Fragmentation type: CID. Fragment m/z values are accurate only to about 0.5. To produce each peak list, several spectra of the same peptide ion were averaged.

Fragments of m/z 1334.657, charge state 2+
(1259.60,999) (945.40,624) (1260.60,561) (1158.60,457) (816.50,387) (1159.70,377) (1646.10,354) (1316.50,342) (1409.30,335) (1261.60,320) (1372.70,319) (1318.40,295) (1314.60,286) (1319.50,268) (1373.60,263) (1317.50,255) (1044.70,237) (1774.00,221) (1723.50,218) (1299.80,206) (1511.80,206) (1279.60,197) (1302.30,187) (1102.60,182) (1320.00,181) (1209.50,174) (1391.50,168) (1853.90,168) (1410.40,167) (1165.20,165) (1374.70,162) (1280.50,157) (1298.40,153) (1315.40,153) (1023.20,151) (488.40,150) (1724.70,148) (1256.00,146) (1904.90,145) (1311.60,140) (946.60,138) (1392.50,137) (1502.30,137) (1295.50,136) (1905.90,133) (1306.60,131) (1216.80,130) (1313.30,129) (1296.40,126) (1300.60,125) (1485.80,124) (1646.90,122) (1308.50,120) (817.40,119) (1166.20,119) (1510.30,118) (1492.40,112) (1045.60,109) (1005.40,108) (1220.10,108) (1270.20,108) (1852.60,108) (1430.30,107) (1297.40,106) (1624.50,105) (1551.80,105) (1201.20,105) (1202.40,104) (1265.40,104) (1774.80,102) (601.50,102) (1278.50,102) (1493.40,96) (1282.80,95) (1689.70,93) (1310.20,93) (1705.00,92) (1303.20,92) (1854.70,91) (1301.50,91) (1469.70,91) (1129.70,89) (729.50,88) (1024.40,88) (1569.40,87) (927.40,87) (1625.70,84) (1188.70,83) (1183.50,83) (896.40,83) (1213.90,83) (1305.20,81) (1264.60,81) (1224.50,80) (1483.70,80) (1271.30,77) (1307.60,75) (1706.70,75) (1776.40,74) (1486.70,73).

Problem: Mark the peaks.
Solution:
mz,ion
488.40,y4
601.50,y5
729.50,y6
816.50,y7
945.40,y8
1044.70,y9
1158.60,y10
1259.60,y11
1372.70,y12
1485.80,y13
1646.10,y14
1774.00,y15
1904.90,y16
1183.50,b10
1005.40,b9-H2O
1278.50,b11-H2O
1279.60,b11-NH3
1706.70,b15-NH3
817.40,y7 isotope
946.60,y8 isotope
1045.60,y9 isotope
1159.70,y10 isotope
1260.60,y11 isotope
1280.50,b11-NH3 isotope
1373.60,y12 isotope
1486.70,y13 isotope
1646.90,y14 isotope
1774.80,y15 isotope
1905.90,y16 isotope

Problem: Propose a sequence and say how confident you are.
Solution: YSSQLGQMQC(+57.02)LITNVESQLAEIR, secure, 99%

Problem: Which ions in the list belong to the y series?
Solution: y4, y5, y6, y7, y8, y9, y10, y11, y12, y13, y14, y15 and y16.

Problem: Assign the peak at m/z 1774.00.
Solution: The identity of the m/z 1774.00 peak is y15: the last 15 residues (QCLITNVESQLAEIR), charge 1+.

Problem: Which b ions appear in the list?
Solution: b10.